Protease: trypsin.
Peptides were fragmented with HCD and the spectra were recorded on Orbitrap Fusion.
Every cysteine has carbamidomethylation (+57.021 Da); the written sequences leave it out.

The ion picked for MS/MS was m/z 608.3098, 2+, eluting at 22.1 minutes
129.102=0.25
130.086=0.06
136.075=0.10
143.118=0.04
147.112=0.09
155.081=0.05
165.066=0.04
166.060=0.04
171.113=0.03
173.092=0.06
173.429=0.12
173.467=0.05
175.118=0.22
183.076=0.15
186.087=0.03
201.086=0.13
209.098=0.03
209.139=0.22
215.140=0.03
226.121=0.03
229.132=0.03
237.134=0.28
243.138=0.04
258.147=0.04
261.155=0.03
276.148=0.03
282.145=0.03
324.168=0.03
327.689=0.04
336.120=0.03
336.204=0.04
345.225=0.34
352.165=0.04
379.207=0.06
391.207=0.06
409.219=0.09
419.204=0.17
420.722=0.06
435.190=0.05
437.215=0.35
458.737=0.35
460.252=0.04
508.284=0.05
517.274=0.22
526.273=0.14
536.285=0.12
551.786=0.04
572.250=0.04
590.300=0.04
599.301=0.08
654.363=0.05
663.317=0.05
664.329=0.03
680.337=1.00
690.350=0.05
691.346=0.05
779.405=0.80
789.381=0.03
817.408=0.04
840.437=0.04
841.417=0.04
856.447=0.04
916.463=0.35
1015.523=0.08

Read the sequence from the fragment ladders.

The precursor, m/z 608.3098 with charge state 2+, has neutral mass 1214.605 Da.

y-ion ladder, read starting at the C-terminus, from H2O plus a proton (19.018):
y1 175.118: +156.100 = R
y3 345.225: +170.107 = a gap, perhaps A + V, or G + L/I
y4 460.252: +115.027 = D
y5 517.274: +57.022 = G
y6 680.337: +163.063 = Y
y7 779.405: +99.068 = V
y8 916.463: +137.058 = H
Subtracting the last y ion from MH+: 299.15 = a gap, perhaps L/I + W

Reading from the N-terminal end, the b series starts at a proton (1.007):
b2 201.086: +200.079 = a gap, perhaps A + E
b4 437.215: +236.129 = a gap, perhaps H + V
b5 536.285: +99.070 = V

Across the two ladders, b 201.086 to the complement of y 916.463: 99.07 = V

So far the sequence reads [gap 200.079]VHVYGD[gap 170.107]R, with masses in place of the unread parts.

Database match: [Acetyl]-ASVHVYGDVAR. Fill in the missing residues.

200.079 Da is [Acetyl]-AS, whose residues add up to 200.080.
170.107 Da is VA, whose residues add up to 170.106.
Peptide mass: 1214.604 Da (calculated).

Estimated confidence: fairly confident, 85%
Peaks accounted for: 175.118: y1, 345.225: y3, 460.252: y4, 517.274: y5, 680.337: y6, 779.405: y7, 916.463: y8, 458.737: y8++, 551.786: y10++, 201.086: b2, 437.215: b4, 536.285: b5, 229.132: y2-NH3, 663.317: y6-NH3, 183.076: b2-H2O, 282.145: b3-H2O, 419.204: b4-H2O, 173.092: a2, 409.219: a4, 599.301: precursor-H2O++, 143.118: int VA-CO, 171.113: int VA, 209.139: int VH-CO, 237.134: int VH, 324.168: int SVH, 336.120: int YGD, 336.204: int VHV, 435.190: int VYGD, 136.075: immonium Y